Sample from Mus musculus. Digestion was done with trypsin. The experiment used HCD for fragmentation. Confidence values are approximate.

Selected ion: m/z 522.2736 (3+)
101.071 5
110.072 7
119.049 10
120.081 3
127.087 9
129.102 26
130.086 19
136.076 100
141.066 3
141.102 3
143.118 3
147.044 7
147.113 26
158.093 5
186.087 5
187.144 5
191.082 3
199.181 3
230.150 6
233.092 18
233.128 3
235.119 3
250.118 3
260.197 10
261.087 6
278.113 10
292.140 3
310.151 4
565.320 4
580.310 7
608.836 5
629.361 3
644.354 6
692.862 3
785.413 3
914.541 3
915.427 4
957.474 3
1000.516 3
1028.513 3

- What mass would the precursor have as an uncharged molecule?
  Subtract 1.00728 from the m/z and multiply the result by 3: 1563.799 Da.

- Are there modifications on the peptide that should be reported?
  Negative.

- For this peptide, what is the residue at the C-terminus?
  K, lysine.

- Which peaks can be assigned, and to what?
  y1 at 147.113, y2 at 260.197, y3 2+ at 187.144, y7 at 914.541, y9 2+ at 565.320, y10 2+ at 608.836, y11 2+ at 644.354, b2 at 278.113, y1-H2O at 129.102, y1-NH3 at 130.086, y12-NH3 2+ at 692.862, b2-NH3 at 261.087, a2 at 250.118, internal-NA-CO at 158.093, internal-NA at 186.087, Q immonium at 101.071, Y immonium at 136.076

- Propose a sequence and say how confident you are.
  {"YNASSQQQREIIK": "99%"}